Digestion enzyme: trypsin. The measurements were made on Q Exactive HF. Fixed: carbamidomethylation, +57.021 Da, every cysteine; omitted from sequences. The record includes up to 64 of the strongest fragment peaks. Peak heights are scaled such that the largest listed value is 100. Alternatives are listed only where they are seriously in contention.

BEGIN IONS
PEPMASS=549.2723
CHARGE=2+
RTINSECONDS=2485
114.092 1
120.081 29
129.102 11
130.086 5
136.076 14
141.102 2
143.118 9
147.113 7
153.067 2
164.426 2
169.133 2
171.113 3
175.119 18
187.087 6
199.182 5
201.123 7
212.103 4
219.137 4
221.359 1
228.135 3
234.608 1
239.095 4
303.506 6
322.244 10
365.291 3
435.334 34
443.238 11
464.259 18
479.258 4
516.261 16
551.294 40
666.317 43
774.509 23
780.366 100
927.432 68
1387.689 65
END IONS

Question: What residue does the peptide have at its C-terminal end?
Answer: It is arginine (R).

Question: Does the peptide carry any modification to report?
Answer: Negative.

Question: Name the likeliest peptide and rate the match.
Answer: GLFNDSAFAR
Conf.: near certain

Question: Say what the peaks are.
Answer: F immonium (120.081), a2 (143.118), b2 (171.113), y1 (175.119), y4 (464.259), y5 (551.294), y6 (666.317), y7 (780.366), y8 (927.432)

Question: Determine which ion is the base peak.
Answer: The ion y7 gives the peak at m/z 780.366; it corresponds to the last 7 residues (NDSAFAR), charge 1+.

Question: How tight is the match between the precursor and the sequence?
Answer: The computed m/z is 549.2724; the error is therefore -0.1 ppm.

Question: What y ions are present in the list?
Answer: y1, y4, y5, y6, y7 and y8.

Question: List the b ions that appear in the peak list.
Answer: b2.